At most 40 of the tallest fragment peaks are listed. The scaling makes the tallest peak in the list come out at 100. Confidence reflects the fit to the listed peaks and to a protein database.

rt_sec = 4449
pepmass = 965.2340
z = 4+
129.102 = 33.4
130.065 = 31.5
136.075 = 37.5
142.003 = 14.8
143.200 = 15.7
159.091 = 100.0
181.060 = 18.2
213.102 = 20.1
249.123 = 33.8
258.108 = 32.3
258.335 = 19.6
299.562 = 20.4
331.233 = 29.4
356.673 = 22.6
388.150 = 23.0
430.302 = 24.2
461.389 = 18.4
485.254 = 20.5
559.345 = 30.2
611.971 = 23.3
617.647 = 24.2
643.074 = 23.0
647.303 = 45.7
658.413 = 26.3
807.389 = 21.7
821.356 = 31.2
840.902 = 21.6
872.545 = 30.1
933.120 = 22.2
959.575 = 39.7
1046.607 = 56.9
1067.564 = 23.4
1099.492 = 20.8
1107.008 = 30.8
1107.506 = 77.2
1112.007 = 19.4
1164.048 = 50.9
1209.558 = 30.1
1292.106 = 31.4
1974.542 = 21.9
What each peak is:
mz,ion
129.102,y1-H2O
136.075,Imm-Y
159.091,Imm-W
249.123,a2
258.108,EQ internal
331.233,y3
388.150,b3-H2O
430.302,y4
559.345,y5
647.303,b5
658.413,y6
872.545,y8
959.575,y9
1046.607,y10
1107.008,b18++
1107.506,b18++ M+1
1292.106,b21++
Best candidate: EFEQIYPKPGWVEHDPMEIWATQSSTLVEVLAK (prob. 90%)
Elemental formula: C178H265N41O53S; Monoisotopic mass: 3856.9022 Da; Precursor error: +1.2 ppm; Share of listed intensity explained: 56%; Cleavages seen: 10 of 32; Protein: Glycerol kinase (glpK, P0A6F4); Residues: 35-67; Observed mass: 3856.907 Da; Residues the ladder does not order: E1-I5, Y6-E18, I19-A21, T22-Q23, T26-L27, L31-K33

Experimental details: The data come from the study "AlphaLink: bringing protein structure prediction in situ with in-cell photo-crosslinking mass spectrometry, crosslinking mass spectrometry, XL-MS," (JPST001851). Sampled organism(s): Escherichia coli. The sample: run type: fraction series; strain: K12; material: cells; treatment: photo-leucine labelling and in-cell UV crosslinking; dose: 0.75 mM photo-leucine; time: 22 h growth; medium: M9 minimal medium with 0.2% glucose; extract: membrane fraction, crosslinked peptides enriched by SCX and SEC; fraction: SCX20_SEC6. The enzyme used for digestion was trypsin. MS/MS acquired on Orbitrap Fusion Lumos.